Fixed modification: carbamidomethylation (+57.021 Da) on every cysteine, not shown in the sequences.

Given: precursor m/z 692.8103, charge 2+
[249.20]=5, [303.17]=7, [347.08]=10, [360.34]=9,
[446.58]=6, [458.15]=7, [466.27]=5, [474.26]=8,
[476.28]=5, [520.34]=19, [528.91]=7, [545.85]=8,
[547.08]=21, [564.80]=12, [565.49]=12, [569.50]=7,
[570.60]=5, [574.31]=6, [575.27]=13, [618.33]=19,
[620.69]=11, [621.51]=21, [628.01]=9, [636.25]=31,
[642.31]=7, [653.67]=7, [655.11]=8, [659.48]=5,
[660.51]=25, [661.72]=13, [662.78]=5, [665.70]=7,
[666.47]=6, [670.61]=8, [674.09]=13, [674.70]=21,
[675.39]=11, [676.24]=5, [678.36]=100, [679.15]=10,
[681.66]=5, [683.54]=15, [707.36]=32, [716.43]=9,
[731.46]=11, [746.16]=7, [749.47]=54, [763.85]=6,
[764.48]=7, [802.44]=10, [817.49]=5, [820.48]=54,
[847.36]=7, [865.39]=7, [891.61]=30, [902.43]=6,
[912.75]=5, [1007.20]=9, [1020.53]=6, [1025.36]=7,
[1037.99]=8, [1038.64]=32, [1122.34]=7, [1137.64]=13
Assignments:
mz,ion
303.17,y2
347.08,b3
360.34,y3
466.27,a4
476.28,b4-H2O
520.34,y4
565.49,b5
569.50,y11^2+
618.33,b6-H2O
621.51,y5
636.25,b6
678.36,y6
707.36,b7
731.46,y7-H2O
749.47,y7
764.48,b8
802.44,y8-H2O
820.48,y8
847.36,b9-H2O
865.39,b9
891.61,y9
1020.53,y10-H2O
1025.36,b10
1038.64,y10
1137.64,y11
Call: SCVFAAAGTCGQR [very high, 99%]
Formula: C55H89N19O19S2
Calculated mass: 1383.6024 Da
Mass error: +2.7 ppm
Bond coverage: 10 of 12
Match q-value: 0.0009
Measured neutral mass: 1383.606 Da
Stretches of unproven order: S1-C2, Q12-R13

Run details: Recorded for this sample: organism: Thraustochytrium sp; strain: ATCC 26185; material: cells; treatment: NaCl 0 g/L. The digest was prepared with trypsin. MS/MS fragmentation: CID. The fragment scans are low resolution (about ±0.5 m/z).